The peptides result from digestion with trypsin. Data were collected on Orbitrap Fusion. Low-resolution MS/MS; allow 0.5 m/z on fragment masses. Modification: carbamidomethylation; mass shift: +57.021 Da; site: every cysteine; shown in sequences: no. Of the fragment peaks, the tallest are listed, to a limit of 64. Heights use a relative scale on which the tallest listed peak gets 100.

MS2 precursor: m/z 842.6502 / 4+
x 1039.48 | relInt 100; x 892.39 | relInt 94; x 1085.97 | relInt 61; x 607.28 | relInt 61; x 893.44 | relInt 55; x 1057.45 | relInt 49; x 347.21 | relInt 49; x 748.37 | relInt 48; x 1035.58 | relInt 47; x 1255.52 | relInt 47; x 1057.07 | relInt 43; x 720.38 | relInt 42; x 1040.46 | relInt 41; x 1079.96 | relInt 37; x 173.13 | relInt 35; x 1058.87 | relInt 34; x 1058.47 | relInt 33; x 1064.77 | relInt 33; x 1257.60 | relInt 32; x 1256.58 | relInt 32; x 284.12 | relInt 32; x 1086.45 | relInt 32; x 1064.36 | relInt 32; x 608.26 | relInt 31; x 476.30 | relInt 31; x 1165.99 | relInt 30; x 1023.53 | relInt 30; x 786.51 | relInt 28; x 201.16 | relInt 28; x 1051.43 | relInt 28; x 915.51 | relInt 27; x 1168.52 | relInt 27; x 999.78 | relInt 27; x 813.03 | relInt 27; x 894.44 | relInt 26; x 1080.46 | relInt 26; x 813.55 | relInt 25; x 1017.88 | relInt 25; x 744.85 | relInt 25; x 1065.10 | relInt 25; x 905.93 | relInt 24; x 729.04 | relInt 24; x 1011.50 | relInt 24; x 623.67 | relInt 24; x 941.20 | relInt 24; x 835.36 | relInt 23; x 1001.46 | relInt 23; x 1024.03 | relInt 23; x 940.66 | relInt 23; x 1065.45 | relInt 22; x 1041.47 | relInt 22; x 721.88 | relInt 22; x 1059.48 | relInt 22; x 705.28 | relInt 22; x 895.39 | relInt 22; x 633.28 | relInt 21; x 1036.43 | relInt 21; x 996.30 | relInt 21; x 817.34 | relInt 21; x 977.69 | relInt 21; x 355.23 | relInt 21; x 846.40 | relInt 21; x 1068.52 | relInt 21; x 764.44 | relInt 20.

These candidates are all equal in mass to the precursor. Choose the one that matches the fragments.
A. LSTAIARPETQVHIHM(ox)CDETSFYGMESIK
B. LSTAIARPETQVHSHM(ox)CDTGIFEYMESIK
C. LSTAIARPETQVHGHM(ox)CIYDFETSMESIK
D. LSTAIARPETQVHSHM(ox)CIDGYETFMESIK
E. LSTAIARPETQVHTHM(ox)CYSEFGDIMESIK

Option E, LSTAIARPETQVHTHM(ox)CYSEFGDIMESIK. Matched b and y fragment ions: 10 for A, 9 for B, 10 for C, 10 for D and 16 for E.

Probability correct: 99%
What each peak is:
| m/z | ion |
|---|---|
| 1039.48 | y9 |
| 892.39 | y8 |
| 607.28 | y5 |
| 893.44 | y8 M+1 |
| 1057.45 | b18²⁺ |
| 347.21 | y3 |
| 1255.52 | y11 |
| 720.38 | y6 |
| 173.13 | a2 |
| 1256.58 | y11 M+1 |
| 284.12 | b3-H2O |
| 608.26 | y5 M+1 |
| 476.30 | y4 |
| 1023.53 | b10-NH3 |
| 201.16 | b2 |
| 1051.43 | y17²⁺ |
| 1168.52 | y10 |
| 813.03 | b15-H2O²⁺ |
| 744.85 | b14-NH3²⁺ or b14-H2O²⁺ |
| 835.36 | y7 |
| 705.28 | b18³⁺ |
| 817.34 | y7-H2O |
| 355.23 | b4-H2O |